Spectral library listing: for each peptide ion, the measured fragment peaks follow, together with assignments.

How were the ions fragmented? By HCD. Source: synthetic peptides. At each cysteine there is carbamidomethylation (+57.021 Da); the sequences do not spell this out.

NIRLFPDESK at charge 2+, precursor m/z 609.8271
129.102 = 174 y1-H2O+
130.087 = 65 y1-NH3+
147.113 = 230 y1+
147.414 = 20
147.425 = 21
200.140 = 69 a2+
216.135 = 85 y2-H2O+
228.134 = 24 b2+
234.145 = 1000 y2+
243.116 = 64
247.144 = 18
341.886 = 17
342.130 = 35 int PDE
345.177 = 212 y3-H2O+
363.187 = 472 y3+
384.236 = 66 b3+
416.254 = 29
429.159 = 34 int PDES
475.287 = 17
478.215 = 30 y4+
479.763 = 18
493.259 = 49 b8++
497.320 = 42 b4+
531.830 = 25
536.775 = 42 b9++
552.804 = 28 y9++
557.258 = 63 y5-H2O+
557.798 = 32
575.267 = 366 y5+
581.795 = 22
587.826 = 23
588.814 = 21
590.351 = 18
591.817 = 32
592.309 = 79
600.822 = 528 precursor-H2O++
600.879 = 18
601.317 = 953 precursor-NH3++
605.617 = 36
614.081 = 30
627.361 = 26 b5-NH3+
644.388 = 466 b5+
703.431 = 23
704.328 = 19 y6-H2O+
722.335 = 54 y6+
741.440 = 40 b6+
799.830 = 19
799.924 = 17
804.517 = 17
805.103 = 17
835.420 = 58 y7+
856.467 = 608 b7+
898.576 = 17
935.956 = 17
949.573 = 31
957.516 = 25 a8+
968.488 = 17 b8-NH3+
974.493 = 38 y8-NH3+
985.510 = 936 b8+
991.521 = 27 y8+
1054.532 = 24 b9-H2O+
1055.522 = 19 b9-NH3+
1072.542 = 290 b9+
1090.551 = 82
Match probability: 99%

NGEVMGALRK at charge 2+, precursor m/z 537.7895
129.102 = 34 y1-H2O+
144.077 = 28 a2+
147.113 = 51 y1+
172.072 = 300 b2+
187.071 = 13 int GE
229.118 = 14 int EV
266.078 = 11
267.061 = 12
273.120 = 26 a3+
283.104 = 22 b3-H2O+
284.088 = 69 b3-NH3+
286.140 = 31 int GEV
301.114 = 732 b3+
303.214 = 42 y2+
338.203 = 24 y6++
355.161 = 31
365.147 = 13
372.188 = 30 a4+
382.172 = 29 b4-H2O+
383.156 = 67 b4-NH3+
387.737 = 88 y7++
400.183 = 314 b4+
416.262 = 18
416.298 = 58 y3+
432.155 = 10
438.198 = 21
443.253 = 43 y8-H2O++
452.258 = 130 y8++
455.223 = 15
463.757 = 13
464.736 = 46 b9++
471.763 = 14 y9-H2O++
479.742 = 23
480.769 = 263 y9++
485.761 = 90
486.202 = 15
487.336 = 58 y4+
503.230 = 14 a5+
506.287 = 12
509.766 = 33
511.758 = 13
514.196 = 34 b5-NH3+
515.285 = 13
520.272 = 224
521.266 = 27
526.347 = 12
528.302 = 12
528.786 = 183 precursor-H2O++
529.278 = 1000 precursor-NH3++
531.224 = 66 b5+
534.270 = 13
541.346 = 11
544.356 = 590 y5+
547.301 = 29
646.372 = 17
657.390 = 12
659.283 = 15 b7+
675.397 = 754 y6+
774.466 = 526 y7+
903.509 = 59 y8+
928.468 = 41 b9+
946.477 = 25
960.530 = 25 y9+
970.510 = 14
Match probability: 99%

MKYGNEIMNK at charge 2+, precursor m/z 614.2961
104.053 = 13 imm. M
129.102 = 650 y1-H2O+
130.086 = 13 y1-NH3+
136.075 = 14 imm. Y
147.113 = 68 y1+
203.048 = 13
212.139 = 12
215.121 = 57
226.118 = 25
233.129 = 12
243.116 = 31 b2-NH3+
243.145 = 13 y2-H2O+
244.129 = 25 y2-NH3+
260.143 = 328 b2+
261.123 = 19
261.157 = 81 y2+
268.165 = 13
276.101 = 445
311.207 = 35
320.160 = 30
332.160 = 14
339.203 = 64
377.181 = 19
392.196 = 97 y3+
405.197 = 25 b3-H2O+
423.206 = 134 b3+
436.255 = 16
444.191 = 94
464.178 = 15 int YGNE
480.228 = 15 b4+
501.214 = 19
505.280 = 50 y4+
506.789 = 12
540.263 = 17 y9-NH3++
548.776 = 272 y9++
562.248 = 29
577.260 = 13
581.787 = 20
582.308 = 18
592.818 = 36
594.271 = 13 b5+
596.290 = 14
596.776 = 41
604.813 = 12
605.289 = 78 precursor-H2O++
605.784 = 155 precursor-NH3++
634.322 = 25 y5+
691.279 = 12
708.303 = 17
723.315 = 29 b6+
748.366 = 39 y6+
805.387 = 246 y7+
819.373 = 12 b7-NH3+
836.396 = 66 b7+
867.399 = 15
895.408 = 24
950.434 = 16 y8-H2O+
951.424 = 36 y8-NH3+
967.437 = 67 b8+
968.450 = 1000 y8+
1081.484 = 51 b9+
1082.471 = 45
1096.545 = 57 y9+
1099.493 = 18
Match probability: 99%